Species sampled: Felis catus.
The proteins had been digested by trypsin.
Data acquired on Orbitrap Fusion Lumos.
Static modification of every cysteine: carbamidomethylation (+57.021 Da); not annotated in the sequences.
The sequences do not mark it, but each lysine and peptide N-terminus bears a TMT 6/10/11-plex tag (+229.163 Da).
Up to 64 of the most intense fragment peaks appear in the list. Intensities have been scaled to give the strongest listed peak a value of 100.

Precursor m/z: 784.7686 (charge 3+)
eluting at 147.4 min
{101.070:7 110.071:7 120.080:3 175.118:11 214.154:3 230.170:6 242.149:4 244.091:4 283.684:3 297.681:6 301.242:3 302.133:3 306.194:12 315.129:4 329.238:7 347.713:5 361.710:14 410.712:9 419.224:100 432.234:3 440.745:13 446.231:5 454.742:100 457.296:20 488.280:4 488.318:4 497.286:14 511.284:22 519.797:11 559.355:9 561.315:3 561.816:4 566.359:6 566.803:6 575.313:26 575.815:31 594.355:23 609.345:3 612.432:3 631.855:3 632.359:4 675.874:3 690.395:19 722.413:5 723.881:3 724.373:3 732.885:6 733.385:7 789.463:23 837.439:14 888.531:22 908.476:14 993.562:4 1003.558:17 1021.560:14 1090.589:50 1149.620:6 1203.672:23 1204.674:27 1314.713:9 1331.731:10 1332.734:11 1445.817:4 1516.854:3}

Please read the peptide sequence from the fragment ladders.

The precursor sits at m/z 784.7686 with charge 3+, so the neutral mass is 2351.284 Da.

y fragments, read from the C-terminus, starting with one water and one proton (19.018):
y1 175.118: +156.100 = R
y(n) 488.318: +313.200 = an unassigned stretch
y(n) 559.355: +71.037 = A
y(n) 690.395: +131.040 = M
y(n) 789.463: +99.068 = V
y(n) 888.531: +99.068 = V
y(n) 1003.558: +115.027 = D
y(n) 1090.589: +87.031 = S
y(n) 1203.672: +113.083 = L/I
y(n) 1331.731: +128.059 = Q
MH+ - last y ion: 1020.56 = an unassigned stretch

From the N-terminus, the b series, with one proton (1.007) as its origin:
b1 329.238: +328.231 = V with the terminal +229.16
b2 457.296: +128.058 = Q
b3 594.355: +137.059 = H
b4 722.413: +128.058 = Q
b5 837.439: +115.026 = D
b6 908.476: +71.037 = A
b7 1021.560: +113.084 = L/I
b8 1149.620: +128.060 = Q

Sequence with mass gaps: VQHQDALQLSDVVMA(313.200 Da)R. Leu and Ile weigh the same, so both are written L.

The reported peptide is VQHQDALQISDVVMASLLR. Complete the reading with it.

SLL weighs 313.200, for the gap of 313.200.
Whole peptide: calculated 2351.283 Da, measured 2351.284.

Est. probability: 0.99
Annotation: 101.070 immonium Q, 110.071 immonium H, 175.118 y1, 214.154 LQ-28 internal, 230.170 intact tag, 242.149 LQ internal, 244.091 QD internal, 297.681 b3(2+), 301.242 a1, 302.133 SDV internal, 315.129 QDA internal, 329.238 b1, 361.710 b4(2+), 410.712 b5-17(2+), 419.224 b5(2+), 446.231 b6-17(2+), 454.742 b6(2+), 457.296 b2, 488.318 y4, 511.284 b7(2+), 559.355 y5, 566.359 a3, 566.803 b8-17(2+), 575.313 b8(2+), 575.815 b8(2+)+i, 594.355 b3, 631.855 b9(2+), 632.359 b9(2+)+i, 690.395 y6, 722.413 b4, 723.881 b11-18(2+), 724.373 b11-17(2+), 732.885 b11(2+), 733.385 b11(2+)+i, 789.463 y7, 837.439 b5, 888.531 y8, 908.476 b6, 993.562 a7, 1003.558 y9, 1021.560 b7, 1090.589 y10, 1149.620 b8, 1203.672 y11, 1204.674 y11+i, 1314.713 y12-17, 1331.731 y12, 1332.734 y12+i